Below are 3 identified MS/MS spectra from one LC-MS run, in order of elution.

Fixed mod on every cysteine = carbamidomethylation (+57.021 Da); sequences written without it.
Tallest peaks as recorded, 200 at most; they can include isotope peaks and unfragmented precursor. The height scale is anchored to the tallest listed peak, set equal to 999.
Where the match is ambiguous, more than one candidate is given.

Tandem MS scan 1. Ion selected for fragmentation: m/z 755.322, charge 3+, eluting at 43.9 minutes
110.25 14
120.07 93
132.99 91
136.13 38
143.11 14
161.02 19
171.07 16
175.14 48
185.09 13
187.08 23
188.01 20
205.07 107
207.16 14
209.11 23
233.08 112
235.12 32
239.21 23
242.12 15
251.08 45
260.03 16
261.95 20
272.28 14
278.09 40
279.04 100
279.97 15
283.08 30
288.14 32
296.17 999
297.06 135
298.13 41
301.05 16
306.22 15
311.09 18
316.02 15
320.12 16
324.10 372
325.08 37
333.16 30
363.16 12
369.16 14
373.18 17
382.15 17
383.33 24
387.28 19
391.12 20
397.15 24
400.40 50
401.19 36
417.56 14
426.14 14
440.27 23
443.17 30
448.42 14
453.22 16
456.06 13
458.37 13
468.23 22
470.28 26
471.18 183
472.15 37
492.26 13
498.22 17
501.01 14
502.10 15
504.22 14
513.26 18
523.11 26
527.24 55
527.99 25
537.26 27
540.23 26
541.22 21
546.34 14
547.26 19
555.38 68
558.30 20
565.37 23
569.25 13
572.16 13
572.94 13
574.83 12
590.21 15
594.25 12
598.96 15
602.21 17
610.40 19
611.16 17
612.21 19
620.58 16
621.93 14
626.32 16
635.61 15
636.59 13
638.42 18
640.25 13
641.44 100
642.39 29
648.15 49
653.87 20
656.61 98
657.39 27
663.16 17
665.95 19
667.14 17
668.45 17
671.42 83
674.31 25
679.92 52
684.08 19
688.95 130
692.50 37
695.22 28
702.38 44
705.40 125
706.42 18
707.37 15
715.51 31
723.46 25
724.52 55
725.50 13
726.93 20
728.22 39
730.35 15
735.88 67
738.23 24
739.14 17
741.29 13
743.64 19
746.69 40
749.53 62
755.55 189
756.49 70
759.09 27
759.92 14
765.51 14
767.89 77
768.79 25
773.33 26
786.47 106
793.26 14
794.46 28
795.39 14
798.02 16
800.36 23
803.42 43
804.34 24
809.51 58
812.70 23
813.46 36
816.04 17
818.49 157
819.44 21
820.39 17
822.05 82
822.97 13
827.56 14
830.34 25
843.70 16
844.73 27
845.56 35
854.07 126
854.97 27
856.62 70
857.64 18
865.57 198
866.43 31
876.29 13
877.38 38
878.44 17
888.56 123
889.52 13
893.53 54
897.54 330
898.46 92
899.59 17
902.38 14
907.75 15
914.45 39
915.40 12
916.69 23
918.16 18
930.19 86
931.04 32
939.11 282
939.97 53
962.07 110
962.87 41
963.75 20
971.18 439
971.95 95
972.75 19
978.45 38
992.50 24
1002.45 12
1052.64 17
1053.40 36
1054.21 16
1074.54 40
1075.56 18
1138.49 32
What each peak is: 175.14 y1; 288.14 y2; 705.40 y7; 877.38 y9; 978.45 y10; 1138.49 y11; 688.95 y13^2; 818.49 y16^2; 854.07 y17^2; 897.54 y18^2; 971.18 y19^2; 324.10 b2; 471.18 b3; 939.11 b18^2; 962.07 y19-H2O^2; 132.99 a1; 296.17 a2; 443.17 a3; 888.56 b8 or y18-H2O^2; 120.07 immonium F; 136.13 immonium Y; 472.15 b3+i; 706.42 y7+i; 878.44 y9+i
Interpretation: CYFSATSAHTCTGDGGGM(+15.99)VLR (firm)

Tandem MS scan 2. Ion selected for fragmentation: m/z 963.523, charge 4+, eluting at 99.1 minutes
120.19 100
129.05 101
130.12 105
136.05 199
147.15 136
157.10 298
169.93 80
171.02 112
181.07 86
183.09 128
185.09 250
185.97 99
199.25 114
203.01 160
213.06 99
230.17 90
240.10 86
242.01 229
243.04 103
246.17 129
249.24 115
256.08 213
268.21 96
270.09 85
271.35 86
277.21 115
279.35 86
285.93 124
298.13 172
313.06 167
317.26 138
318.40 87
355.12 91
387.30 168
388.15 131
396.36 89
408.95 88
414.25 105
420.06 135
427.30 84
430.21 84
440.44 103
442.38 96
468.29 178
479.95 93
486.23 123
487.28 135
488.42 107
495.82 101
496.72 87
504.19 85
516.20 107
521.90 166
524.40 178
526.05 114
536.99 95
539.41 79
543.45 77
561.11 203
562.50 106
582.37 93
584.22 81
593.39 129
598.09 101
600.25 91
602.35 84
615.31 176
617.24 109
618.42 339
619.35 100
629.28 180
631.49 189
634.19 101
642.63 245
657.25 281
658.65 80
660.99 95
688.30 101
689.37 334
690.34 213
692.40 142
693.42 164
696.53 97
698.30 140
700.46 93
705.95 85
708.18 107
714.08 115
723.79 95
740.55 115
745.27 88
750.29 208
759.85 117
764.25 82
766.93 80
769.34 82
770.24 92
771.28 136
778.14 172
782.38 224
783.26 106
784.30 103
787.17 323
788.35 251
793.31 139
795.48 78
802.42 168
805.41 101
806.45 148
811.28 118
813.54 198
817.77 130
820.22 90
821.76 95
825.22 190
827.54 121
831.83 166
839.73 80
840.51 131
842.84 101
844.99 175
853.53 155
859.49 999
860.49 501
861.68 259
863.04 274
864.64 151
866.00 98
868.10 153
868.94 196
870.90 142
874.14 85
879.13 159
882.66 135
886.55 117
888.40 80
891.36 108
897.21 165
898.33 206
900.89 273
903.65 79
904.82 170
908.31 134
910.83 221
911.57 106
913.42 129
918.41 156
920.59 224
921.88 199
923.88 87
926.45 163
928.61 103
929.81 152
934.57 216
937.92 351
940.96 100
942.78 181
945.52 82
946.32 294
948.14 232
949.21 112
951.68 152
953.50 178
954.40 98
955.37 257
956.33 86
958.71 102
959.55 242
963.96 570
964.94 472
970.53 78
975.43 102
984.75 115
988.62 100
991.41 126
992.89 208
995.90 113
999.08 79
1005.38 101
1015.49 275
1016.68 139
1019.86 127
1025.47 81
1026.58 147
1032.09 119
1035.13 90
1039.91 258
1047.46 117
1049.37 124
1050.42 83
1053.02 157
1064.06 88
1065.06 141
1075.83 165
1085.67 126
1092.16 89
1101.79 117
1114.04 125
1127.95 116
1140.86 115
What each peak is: 147.15 y1; 246.17 y2; 317.26 y3; 487.28 y5; 618.42 y6; 689.37 y7; 802.42 y8; 859.49 y9; 1015.49 y11; 787.17 y17^2; 1065.06 y23^2; 185.09 b2; 999.08 y21-H2O^2; 795.48 b8-H2O; 157.10 a2; 619.35 y6+i; 860.49 y9+i; 1016.68 y11+i
Interpretation: IALAMIEAAEAKGDLKPGGTIVEPTSGNTGVGLAMVAAVK (good)

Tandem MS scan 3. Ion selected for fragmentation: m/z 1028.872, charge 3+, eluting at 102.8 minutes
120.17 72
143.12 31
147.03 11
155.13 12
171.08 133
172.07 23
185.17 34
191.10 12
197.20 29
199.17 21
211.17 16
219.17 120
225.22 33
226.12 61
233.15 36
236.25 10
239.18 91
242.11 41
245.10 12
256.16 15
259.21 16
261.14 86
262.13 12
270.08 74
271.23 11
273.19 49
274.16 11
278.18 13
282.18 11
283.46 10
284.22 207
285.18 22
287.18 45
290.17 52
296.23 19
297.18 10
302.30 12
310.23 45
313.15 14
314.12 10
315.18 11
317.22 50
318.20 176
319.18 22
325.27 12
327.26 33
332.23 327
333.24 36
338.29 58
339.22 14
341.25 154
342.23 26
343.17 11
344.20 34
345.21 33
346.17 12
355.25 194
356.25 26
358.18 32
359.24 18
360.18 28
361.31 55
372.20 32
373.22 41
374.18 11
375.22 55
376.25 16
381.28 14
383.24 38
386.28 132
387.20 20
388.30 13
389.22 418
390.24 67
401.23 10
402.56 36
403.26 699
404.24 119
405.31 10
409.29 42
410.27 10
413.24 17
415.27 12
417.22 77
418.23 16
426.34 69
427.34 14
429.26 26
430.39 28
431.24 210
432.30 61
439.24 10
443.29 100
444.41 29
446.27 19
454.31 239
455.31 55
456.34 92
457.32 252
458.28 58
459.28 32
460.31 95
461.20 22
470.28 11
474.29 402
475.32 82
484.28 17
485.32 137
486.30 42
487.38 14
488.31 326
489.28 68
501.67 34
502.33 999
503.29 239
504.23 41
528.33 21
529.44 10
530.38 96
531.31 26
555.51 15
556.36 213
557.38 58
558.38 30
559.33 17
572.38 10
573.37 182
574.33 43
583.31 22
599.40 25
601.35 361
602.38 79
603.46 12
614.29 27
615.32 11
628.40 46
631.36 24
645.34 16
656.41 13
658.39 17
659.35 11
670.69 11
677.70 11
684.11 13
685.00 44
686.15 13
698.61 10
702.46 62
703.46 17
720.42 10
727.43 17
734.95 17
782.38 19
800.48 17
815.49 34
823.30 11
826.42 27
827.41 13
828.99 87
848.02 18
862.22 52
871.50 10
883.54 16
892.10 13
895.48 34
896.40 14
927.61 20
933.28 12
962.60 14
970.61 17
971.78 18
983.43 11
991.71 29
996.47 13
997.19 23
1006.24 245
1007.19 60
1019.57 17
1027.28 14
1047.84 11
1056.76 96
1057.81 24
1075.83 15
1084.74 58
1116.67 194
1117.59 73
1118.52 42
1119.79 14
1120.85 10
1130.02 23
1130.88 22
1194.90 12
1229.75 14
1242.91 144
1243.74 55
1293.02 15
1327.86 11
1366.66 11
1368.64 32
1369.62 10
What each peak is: 317.22 y3; 503.29 y5; 631.36 y6; 702.46 y7; 815.49 y8; 1116.67 y11; 1006.24 y19^2; 1056.76 y20^2; 1242.91 y24^2; 828.99 y24^3; 171.08 b2; 284.22 b3; 431.24 b4; 502.33 b5; 601.35 b6; 826.42 b9; 485.32 y5-H2O; 614.29 y6-NH3; 143.12 a2; 403.26 a4; 474.29 a5; 573.37 a6; 120.17 immonium F; 504.23 y5+i; 602.38 b6+i; 615.32 y6-NH3+i; 703.46 y7+i; 827.41 b9+i; 1117.59 y11+i
Interpretation: VALFAVPGAFTPTCSAQHLPGFIAQADAVK (good)

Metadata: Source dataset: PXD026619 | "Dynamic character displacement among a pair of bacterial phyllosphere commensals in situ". The study covers Rhizobium sp. Leaf68 and Sphingomonas sp. Leaf257. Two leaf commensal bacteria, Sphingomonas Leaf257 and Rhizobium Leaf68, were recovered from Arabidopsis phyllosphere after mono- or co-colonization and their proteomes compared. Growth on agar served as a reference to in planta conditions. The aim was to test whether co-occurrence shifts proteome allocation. Peptides were produced with trypsin as the protease. The mass spectrometer used was Orbitrap Fusion, with HCD as the fragmentation method. The fragment scans are low resolution (about ±0.5 m/z).